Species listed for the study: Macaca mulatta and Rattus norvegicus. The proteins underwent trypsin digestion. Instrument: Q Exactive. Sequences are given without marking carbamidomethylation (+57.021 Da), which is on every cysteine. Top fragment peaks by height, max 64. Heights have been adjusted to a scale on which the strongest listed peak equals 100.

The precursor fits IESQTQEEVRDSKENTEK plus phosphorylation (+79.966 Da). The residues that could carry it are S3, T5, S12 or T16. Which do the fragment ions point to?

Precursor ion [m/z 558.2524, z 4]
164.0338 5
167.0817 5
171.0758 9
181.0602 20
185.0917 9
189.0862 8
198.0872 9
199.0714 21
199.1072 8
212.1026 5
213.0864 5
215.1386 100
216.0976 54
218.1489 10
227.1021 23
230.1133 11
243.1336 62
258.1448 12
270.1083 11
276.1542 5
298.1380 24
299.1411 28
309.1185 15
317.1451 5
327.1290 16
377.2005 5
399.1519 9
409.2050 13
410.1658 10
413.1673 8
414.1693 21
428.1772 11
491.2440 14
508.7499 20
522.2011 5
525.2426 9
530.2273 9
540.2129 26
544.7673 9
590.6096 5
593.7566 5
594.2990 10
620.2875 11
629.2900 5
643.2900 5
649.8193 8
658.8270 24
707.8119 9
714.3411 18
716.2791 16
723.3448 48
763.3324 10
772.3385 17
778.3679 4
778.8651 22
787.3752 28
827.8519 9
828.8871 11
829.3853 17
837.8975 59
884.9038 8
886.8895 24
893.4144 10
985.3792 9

The observation of y3 at 377.2005, y4 at 491.2440 and y5 at 620.2875 is consistent with S12 and inconsistent with T16. Putting the modification on S12 matches y10²⁺ at 643.2900, y11²⁺ at 707.8119 and y12²⁺ at 772.3385; putting it on T5 does not. Checked against y11²⁺ at 707.8119, y12²⁺ at 772.3385 and y14²⁺ at 886.8895: S12 fits, no fit for S3. S12 is the modified position, so the peptide reads IESQTQEEVRDS(ph)KENTEK.

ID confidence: 99%
Identified fragments: 276.1542 y2, 377.2005 y3, 491.2440 y4, 620.2875 y5, 593.7566 y9²⁺, 643.2900 y10²⁺, 707.8119 y11²⁺, 772.3385 y12²⁺, 886.8895 y14²⁺, 243.1336 b2, 258.1448 y2-H2O, 409.2050 y7-H3PO4²⁺, 544.7673 y9-H3PO4²⁺, 594.2990 y10-H3PO4²⁺, 658.8270 y11-H3PO4²⁺, 723.3448 y12-H3PO4²⁺, 763.3324 y12-H2O²⁺, 787.3752 y13-H3PO4²⁺, 827.8519 y13-NH3²⁺, 837.8975 y14-H3PO4²⁺, 215.1386 a2, 198.0872 int(SQ-H2O), 212.1026 int(QT-H2O), 216.0976 int(SQ), 230.1133 int(QT), 317.1451 int(SQT)